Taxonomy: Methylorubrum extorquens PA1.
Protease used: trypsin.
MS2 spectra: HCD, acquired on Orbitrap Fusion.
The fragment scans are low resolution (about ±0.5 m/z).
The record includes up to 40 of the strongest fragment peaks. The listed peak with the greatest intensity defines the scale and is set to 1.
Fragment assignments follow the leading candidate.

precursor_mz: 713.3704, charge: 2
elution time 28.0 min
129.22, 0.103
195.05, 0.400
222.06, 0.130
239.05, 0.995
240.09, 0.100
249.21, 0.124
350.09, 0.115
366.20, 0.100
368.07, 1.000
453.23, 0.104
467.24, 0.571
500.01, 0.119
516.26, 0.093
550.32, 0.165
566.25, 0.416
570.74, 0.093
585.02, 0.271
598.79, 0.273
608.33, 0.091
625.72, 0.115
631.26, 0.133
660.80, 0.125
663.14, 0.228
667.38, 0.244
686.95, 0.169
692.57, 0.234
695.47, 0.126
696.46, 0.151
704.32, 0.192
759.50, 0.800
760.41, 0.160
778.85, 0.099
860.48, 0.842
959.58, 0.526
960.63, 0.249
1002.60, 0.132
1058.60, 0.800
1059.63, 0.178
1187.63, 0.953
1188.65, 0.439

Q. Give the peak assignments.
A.
- 759.50: y7+
- 860.48: y8+ +T
- 959.58: y9+ +V
- 1058.60: y10+ +V
- 1187.63: y11+ +E
- 663.14: y12++ +H
- 239.05: b2+ +TH
- 368.07: b3+ +E
- 467.24: b4+ +V
- 566.25: b5+ +V
- 667.38: b6+ +T
- 222.06: b2-NH3+
- 350.09: b3-H2O+
- 704.32: precursor-H2O++
- 760.41: y7+ isotope
- 960.63: y9+ isotope
- 1059.63: y10+ isotope
- 1188.65: y11+ isotope

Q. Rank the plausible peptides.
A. THEVVTPTSGLER (confident, 99%)

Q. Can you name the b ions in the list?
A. b2, b3, b4, b5 and b6.

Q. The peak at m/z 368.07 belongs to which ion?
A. The peak at m/z 368.07 belongs to b3+, i.e. the first 3 residues (THE), charge 1+.

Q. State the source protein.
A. Cold-shock protein (BK022_25445, A0A1S1NZY6), residues 118 to 130 (not unique: other genes encoding it, 1).